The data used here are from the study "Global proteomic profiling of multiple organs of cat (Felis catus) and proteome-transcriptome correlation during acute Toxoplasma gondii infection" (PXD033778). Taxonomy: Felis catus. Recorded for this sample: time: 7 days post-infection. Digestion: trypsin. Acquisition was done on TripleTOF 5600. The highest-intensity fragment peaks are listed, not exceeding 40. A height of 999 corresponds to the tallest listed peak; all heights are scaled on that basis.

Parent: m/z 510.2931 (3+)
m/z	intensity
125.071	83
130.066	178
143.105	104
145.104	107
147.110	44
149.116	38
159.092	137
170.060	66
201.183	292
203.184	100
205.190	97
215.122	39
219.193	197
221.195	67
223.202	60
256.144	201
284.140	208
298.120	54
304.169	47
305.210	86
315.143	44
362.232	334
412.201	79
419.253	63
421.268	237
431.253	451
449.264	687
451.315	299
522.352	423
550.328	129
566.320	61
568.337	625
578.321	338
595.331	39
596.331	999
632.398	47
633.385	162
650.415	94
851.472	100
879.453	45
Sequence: [iTRAQ8plex]-GSFPWQAK[iTRAQ8plex], probability 99%
PTMs: an iTRAQ 8-plex tag on the N-terminus and an iTRAQ 8-plex tag on K8
Elemental formula: C58[13C]14H109N17[15N]2O17
Cleavages seen: 6 of 7
Order taken from the database: P4-W5
Identified fragments:
159.092 → W immonium
256.144 → internal PW-28
284.140 → internal PW
305.210 → intact tag
315.143 → internal WQ
362.232 → b1
421.268 → a2
431.253 → b2-18
449.264 → b2
451.315 → y1
522.352 → y2
568.337 → a3
578.321 → b3-18
596.331 → b3
632.398 → y3-18
633.385 → y3-17
650.415 → y3
851.472 → a5
879.453 → b5